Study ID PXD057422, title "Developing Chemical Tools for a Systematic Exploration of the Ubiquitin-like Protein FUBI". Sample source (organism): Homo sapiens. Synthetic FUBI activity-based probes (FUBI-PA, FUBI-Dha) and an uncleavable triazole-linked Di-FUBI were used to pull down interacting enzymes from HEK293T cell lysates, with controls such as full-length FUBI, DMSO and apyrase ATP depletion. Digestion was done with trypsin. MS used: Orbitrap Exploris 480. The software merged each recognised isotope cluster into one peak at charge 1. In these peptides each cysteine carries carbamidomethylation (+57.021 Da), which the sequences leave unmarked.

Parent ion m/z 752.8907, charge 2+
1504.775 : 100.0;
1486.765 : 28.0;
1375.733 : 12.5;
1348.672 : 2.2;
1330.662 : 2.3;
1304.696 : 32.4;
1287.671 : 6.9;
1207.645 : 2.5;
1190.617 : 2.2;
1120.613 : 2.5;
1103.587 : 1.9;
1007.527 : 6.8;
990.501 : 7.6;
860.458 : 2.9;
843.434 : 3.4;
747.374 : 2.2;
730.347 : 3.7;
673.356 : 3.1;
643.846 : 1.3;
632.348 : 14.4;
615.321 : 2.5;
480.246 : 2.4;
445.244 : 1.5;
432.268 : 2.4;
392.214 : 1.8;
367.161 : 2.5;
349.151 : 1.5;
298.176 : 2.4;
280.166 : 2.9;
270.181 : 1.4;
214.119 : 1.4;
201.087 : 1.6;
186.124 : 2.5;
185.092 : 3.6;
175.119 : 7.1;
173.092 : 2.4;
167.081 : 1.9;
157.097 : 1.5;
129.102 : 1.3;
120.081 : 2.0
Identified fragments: imm(F) 120.081, internal PS-CO 157.097, internal PS-H2O 167.081, a2 173.092, y1 175.119, internal PS 185.092, b2 201.087, internal PSI-H2O 280.166, internal PSI 298.176, b4-H2O 367.161, y3 432.268, internal PSIF 445.244, b5-H2O 480.246, y5-NH3 615.321, y5 632.348, y11-H2O^2 643.846, internal PSIFLD 673.356, y6-NH3 730.347, y6 747.374, y7-NH3 843.434, y7 860.458, y8-NH3 990.501, y8 1007.527, y9-NH3 1103.587, y9 1120.613, y10-NH3 1190.617, y10 1207.645, y11-NH3 1287.671, y11 1304.696, b12 1330.662, y12 1375.733, prec 1504.775
What it could be:
* EAPSIFLDAETRR (prob. 99%)
Modifications: none | Monoisotopic mass: 1503.7682 Da | Share of listed intensity explained: 86% | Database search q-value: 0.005 | Organism: Homo sapiens | Specificity: one end was not made by the enzyme | Residues the ladder does not order: A9-E10, T11-R12